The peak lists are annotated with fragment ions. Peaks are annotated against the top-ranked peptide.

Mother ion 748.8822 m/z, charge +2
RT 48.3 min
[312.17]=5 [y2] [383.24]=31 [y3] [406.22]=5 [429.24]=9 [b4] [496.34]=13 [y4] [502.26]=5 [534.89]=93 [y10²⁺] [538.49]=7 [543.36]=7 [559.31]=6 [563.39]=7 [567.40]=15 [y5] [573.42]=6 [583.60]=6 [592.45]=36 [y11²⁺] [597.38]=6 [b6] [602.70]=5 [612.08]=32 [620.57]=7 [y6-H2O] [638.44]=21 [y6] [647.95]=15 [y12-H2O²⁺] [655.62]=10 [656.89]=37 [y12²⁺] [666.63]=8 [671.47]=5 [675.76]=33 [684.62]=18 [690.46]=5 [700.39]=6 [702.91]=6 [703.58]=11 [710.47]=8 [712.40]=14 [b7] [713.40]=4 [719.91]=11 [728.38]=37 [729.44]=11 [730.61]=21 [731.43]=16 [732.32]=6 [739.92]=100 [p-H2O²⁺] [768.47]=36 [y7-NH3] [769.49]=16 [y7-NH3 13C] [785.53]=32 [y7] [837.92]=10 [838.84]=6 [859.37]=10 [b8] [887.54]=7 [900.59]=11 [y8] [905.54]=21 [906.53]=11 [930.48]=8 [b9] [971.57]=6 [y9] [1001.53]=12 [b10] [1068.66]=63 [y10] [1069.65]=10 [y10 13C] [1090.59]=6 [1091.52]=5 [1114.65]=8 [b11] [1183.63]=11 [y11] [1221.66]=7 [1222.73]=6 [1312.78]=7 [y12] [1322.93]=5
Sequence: AIEDPADFAAIAHR 99%
Formula: C66H101N19O21 | Calculated monoisotopic mass: 1495.7419 Da | Mass error: +5.3 ppm | Explained intensity: 62% | Cleavages seen: 11 of 13 | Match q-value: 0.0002 | From protein: Uncharacterized protein (BAE27_11915, A0A1E7YKG5) | Location: 2-15 | Taxon: Acidithiobacillus caldus | Measured neutral mass: 1495.750 Da

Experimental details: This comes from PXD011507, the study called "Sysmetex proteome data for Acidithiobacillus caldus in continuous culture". The sample originates from Acidithiobacillus caldus. Acetone-precipitated proteins dissolved in urea/thiourea, reduced with DTT, alkylated with iodoacetamide, digested with LysC then trypsin, desalted on STAGE tips; nano-LC with a 180 min gradient, Orbitrap MS/MS, positive mode, data-dependent acquisition. Protease used: trypsin. Precursors were fragmented using CID; instrument: LTQ Orbitrap Elite. Fragment m/z values are accurate only to about 0.5.